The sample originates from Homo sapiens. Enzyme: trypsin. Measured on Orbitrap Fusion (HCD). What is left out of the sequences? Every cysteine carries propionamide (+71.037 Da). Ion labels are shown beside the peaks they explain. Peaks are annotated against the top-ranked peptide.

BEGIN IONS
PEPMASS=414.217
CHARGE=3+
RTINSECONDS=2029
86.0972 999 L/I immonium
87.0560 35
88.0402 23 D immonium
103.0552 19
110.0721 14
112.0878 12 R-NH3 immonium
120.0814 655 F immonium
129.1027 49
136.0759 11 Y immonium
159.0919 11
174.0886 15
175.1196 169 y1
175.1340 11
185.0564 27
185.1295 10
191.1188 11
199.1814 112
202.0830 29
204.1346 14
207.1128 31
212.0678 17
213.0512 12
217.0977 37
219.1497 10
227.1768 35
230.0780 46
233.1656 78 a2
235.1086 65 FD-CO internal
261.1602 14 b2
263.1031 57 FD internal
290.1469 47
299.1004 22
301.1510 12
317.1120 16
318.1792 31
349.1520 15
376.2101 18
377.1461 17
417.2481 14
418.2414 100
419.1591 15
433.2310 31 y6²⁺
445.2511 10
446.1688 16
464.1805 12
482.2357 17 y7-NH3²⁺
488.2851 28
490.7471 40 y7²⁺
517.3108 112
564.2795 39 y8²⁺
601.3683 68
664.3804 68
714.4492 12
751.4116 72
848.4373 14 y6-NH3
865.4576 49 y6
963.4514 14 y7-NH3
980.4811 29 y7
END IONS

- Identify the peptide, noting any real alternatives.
  IFDIREEYR
Certainty: highly likely, 90%

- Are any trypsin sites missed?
  1 in total, after R5.

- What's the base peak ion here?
  m/z 86.0972 represents L/I immonium, namely the immonium ion of leucine or isoleucine.

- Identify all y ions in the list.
  y1, y6, y7 and y8.

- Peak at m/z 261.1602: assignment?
  Ion b2 is the peak at m/z 261.1602: the first 2 residues (IF), charge 1+.